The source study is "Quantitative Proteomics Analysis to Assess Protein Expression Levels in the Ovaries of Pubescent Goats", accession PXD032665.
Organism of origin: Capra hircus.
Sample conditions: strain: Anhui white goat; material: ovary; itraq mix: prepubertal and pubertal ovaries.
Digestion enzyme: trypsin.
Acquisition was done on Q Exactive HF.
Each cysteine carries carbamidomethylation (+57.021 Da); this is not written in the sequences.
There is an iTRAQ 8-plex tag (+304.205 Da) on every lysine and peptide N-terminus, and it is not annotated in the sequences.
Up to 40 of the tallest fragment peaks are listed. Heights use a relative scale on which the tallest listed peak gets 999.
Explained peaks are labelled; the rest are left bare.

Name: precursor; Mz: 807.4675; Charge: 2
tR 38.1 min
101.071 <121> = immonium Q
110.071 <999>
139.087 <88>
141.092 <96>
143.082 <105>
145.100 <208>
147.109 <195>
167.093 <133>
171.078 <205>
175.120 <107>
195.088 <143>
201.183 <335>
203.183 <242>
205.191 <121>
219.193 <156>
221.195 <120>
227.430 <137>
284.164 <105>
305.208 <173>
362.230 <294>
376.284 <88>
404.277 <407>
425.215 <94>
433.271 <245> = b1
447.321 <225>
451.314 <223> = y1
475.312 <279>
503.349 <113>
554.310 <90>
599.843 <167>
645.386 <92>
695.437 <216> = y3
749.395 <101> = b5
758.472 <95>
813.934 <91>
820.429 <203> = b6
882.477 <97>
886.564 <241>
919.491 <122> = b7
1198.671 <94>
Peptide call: QAMGGAVPFK (prob. 99%)
Modifications: only the fixed ones
Error: -1.0 ppm
Explained intensity: 17%
Order taken from the database: A2-G5, P8-F9